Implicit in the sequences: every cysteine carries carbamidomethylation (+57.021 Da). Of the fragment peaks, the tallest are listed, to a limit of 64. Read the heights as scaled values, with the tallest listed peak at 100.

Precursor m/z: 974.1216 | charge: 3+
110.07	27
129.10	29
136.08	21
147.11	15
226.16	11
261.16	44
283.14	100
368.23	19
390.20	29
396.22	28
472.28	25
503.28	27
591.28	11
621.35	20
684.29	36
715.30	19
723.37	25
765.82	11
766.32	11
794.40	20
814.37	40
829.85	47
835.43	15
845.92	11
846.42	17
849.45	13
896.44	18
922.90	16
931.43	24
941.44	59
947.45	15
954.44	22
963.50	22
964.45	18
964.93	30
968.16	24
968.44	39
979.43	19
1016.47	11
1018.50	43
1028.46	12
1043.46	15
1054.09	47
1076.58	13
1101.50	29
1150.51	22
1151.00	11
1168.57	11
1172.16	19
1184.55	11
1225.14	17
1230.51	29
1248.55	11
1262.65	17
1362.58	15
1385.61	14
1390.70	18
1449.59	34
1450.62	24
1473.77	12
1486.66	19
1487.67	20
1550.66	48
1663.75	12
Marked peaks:
147.11 y1
621.35 y5
835.43 y7
963.50 y8
1076.58 y9
1262.65 y10
1390.70 y11
845.92 y13^2
1028.46 b11
1230.51 b13
684.29 b14^2
765.82 b15^2
829.85 b16^2
922.90 b17^2
979.43 b18^2
1043.46 b19^2
1150.51 b21^2
129.10 y1-18
968.44 prec-17^3
110.07 immonium H
136.08 immonium Y
766.32 b15^2 isotope
846.42 y13^2 isotope
Top hit: RGGAGGWSPSDSDHYQWLQVDFGNRK
ID confidence: fairly confident, 90%
Other possibilities: -
Elemental formula: C128H182N40O40; Calculated monoisotopic mass: 2919.3437 Da; Error: -0.2 ppm; Share of listed intensity explained: 32%; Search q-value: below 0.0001; Precursor neutral mass: 2919.343 Da; Order not shown by the fragments: R1-D11, S12-D13, V20-D21, F22-R25

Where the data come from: The study covers Homo sapiens and Mus musculus. Sample details: strain: C57BL/6; material: cerebellum; genotype: Sacs knockout; extract: whole tissue lysate (8 M urea); method: Orbitrap Exploris 480. Digestion of the proteins employed trypsin. The spectra were recorded with HCD fragmentation.